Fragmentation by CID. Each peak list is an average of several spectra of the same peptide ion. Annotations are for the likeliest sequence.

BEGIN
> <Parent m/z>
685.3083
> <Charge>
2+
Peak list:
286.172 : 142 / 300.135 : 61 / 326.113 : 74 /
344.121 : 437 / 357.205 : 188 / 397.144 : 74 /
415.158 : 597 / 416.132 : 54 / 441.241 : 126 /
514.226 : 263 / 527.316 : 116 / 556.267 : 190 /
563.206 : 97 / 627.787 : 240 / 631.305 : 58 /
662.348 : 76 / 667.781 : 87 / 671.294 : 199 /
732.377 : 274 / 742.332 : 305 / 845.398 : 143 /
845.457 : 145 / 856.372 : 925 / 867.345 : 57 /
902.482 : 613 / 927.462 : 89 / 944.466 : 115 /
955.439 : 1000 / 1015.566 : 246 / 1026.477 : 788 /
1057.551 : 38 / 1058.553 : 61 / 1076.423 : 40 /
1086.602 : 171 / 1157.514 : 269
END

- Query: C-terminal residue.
  K = lysine.

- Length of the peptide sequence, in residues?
  12 amino acid residues.

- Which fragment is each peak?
  internal PMA	300.135
b3-H2O+	326.113
b3+	344.121
b4-H2O+	397.144
b4+	415.158
internal NADD	416.132
y3+	441.241
b5+	514.226
y4+	556.267
y11++	627.787
y5+	671.294
y6+	742.332
y7+	856.372
y8+	955.439
y9+	1026.477
b10+	1076.423
y10+	1157.514

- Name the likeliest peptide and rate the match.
  1. DPMAVNADDFFK	almost certain

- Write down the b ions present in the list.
  b3, b4, b5 and b10.

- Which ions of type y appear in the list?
  y3, y4, y5, y6, y7, y8, y9, y10 and y11.

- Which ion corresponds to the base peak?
  The signal at m/z 955.439 is annotated y8+: the last 8 residues (VNADDFFK), charge 1+.

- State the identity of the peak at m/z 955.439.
  m/z 955.439 corresponds to y8+, i.e. the last 8 residues (VNADDFFK), charge 1+.